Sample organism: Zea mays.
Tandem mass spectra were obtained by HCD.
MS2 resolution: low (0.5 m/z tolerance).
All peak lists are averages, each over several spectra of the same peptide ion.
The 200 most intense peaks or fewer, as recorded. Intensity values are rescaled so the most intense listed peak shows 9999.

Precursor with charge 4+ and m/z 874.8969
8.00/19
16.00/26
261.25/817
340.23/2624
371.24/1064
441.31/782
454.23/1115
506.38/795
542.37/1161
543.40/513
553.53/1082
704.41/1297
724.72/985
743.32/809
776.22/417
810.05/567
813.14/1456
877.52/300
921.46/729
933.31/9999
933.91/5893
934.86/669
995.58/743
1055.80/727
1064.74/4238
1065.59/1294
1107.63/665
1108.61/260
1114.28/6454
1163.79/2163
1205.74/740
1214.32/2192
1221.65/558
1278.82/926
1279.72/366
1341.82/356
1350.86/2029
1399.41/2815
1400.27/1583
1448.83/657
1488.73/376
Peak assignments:
mz,ion
261.25,y2
1221.65,y11
813.14,y14(2+)
1064.74,y18(2+)
1114.28,y19(2+)
1163.79,y20(2+)
776.22,y20(3+)
1214.32,y21(2+)
810.05,y21(3+)
1278.82,y22(2+)
1350.86,y24(2+)
1399.41,y25(2+)
933.31,y25(3+)
704.41,y18-18(3+) or y18-17(3+)
743.32,y19(3+) or b15(2+)
Assignment: SAPIETTPGSETVVDDC[Carbamidomethyl]IHHEDTSSKPSEENK [90%]
Mods: carbamidomethylation on C17; Elemental formula: C143H226N40O60S; Explained intensity: 59%; Cleavages seen: 10 of 31; Residues whose order the peaks leave open: S1-T7, G9-S10, D15-I18, H19-E21, D22-E30, N31-K32